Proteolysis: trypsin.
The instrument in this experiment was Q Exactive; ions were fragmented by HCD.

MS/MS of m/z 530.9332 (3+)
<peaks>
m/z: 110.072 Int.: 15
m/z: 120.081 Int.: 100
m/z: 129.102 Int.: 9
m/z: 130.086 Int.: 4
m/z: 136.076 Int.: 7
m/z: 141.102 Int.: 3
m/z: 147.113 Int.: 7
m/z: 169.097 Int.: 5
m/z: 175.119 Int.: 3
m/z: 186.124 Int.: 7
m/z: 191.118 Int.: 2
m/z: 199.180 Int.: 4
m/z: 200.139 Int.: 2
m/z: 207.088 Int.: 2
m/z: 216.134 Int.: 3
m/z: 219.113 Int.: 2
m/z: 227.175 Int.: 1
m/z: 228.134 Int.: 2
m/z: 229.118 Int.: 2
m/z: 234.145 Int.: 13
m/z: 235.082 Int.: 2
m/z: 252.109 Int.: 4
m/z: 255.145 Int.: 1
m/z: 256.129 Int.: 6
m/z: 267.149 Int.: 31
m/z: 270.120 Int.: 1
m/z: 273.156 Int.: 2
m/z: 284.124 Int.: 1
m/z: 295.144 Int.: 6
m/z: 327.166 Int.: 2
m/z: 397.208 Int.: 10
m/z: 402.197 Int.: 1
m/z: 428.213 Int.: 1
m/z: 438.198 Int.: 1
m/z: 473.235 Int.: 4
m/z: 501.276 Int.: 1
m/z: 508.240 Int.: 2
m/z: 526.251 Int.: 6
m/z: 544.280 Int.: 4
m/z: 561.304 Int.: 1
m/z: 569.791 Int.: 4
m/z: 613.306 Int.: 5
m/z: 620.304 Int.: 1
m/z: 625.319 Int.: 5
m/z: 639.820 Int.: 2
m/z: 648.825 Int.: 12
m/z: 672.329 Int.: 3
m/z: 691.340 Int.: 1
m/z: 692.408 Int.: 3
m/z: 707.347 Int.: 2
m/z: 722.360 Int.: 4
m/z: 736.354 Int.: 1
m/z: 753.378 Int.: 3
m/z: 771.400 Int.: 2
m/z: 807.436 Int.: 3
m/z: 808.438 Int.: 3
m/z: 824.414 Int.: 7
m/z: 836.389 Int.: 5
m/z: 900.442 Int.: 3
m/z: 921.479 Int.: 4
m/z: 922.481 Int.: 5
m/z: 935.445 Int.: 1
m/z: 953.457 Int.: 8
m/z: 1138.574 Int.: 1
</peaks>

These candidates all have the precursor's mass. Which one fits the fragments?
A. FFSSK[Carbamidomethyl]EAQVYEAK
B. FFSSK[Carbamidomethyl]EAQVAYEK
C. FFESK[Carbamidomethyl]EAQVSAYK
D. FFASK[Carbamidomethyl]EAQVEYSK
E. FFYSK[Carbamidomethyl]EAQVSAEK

Answer D: FFASK[Carbamidomethyl]EAQVEYSK. Compare the matched b and y ions: 4 for A, 4 for B, 4 for C, 14 for D and 5 for E.

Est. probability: 90%
Peak annotations:
mz,ion
120.081,imm. F
129.102,y1-H2O
130.086,y1-NH3
136.076,imm. Y
147.113,y1
191.118,int(FA-CO)
200.139,int(QV-CO)
216.134,y2-H2O
219.113,int(FA)
228.134,int(QV)
229.118,int(VE)
234.145,y2
255.145,int(SK[Carbamidomethyl]-H2O)
267.149,a2
273.156,int(SK[Carbamidomethyl])
295.144,b2
397.208,y3
402.197,int(SK[Carbamidomethyl]E)
428.213,int(EAQV)
473.235,int(ASK[Carbamidomethyl]E)
508.240,y4-H2O
526.251,y4
569.791,y9²⁺
613.306,y10²⁺
625.319,y5
639.820,y11-H2O²⁺
648.825,y11²⁺
722.360,y12²⁺
736.354,y6-NH3
753.378,y6
824.414,y7
935.445,y8-H2O
953.457,y8
1138.574,y9